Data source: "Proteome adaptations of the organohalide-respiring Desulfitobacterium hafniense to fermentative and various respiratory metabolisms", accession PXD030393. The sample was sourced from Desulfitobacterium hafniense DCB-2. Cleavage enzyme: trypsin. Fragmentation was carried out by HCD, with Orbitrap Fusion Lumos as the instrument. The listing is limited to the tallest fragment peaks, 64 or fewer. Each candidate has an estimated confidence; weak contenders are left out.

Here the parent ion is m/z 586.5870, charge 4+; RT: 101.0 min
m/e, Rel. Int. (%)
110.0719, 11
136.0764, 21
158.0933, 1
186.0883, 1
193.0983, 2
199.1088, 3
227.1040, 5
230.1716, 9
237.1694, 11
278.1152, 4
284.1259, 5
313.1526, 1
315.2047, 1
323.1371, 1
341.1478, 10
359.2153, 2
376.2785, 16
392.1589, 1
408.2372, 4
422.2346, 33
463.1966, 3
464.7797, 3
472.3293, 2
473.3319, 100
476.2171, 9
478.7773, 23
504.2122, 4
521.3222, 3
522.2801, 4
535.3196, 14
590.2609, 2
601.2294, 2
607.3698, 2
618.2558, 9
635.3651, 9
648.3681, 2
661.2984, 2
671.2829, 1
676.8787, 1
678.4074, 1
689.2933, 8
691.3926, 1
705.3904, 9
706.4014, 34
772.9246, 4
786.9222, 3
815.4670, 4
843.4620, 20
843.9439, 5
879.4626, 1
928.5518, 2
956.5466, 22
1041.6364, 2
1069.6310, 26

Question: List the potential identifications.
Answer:
1) (+229.16)-EYLAHLIPEGGYNAIPK(+229.16) - near certain, 99%

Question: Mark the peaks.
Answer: {"110.0719": "imm. H", "136.0764": "imm. Y", "158.0933": "internal-NA-CO", "186.0883": "internal-NA", "199.1088": "internal-PE-CO", "227.1040": "internal-PE", "230.1716": "whole tag", "237.1694": "y2++", "278.1152": "internal-YN", "284.1259": "internal-PEG", "341.1478": "internal-PEGG", "359.2153": "b1+", "376.2785": "y1+", "392.1589": "internal-GGYN", "422.2346": "b5++", "473.3319": "y2+", "478.7773": "b6++", "504.2122": "internal-PEGGY", "522.2801": "b2+", "535.3196": "b7++", "607.3698": "a3+", "618.2558": "internal-PEGGYN", "635.3651": "b3+", "648.3681": "b9++", "676.8787": "b10++", "678.4074": "a4+", "705.3904": "b11++", "706.4014": "b4+", "786.9222": "b12++", "815.4670": "a5+", "843.4620": "b5+", "843.9439": "b13++", "879.4626": "b14++", "928.5518": "a6+", "956.5466": "b6+", "1041.6364": "a7+", "1069.6310": "b7+"}

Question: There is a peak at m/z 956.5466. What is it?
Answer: Peak m/z 956.5466 -> b6+: the first 6 residues (EYLAHL), charge 1+.

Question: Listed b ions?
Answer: b1, b2, b3, b4, b5, b6, b7, b9, b10, b11, b12, b13 and b14.

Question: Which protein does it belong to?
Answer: Electron-transferring-flavoprotein dehydrogenase (Dhaf_2774, B8FX79), residues 275 to 291.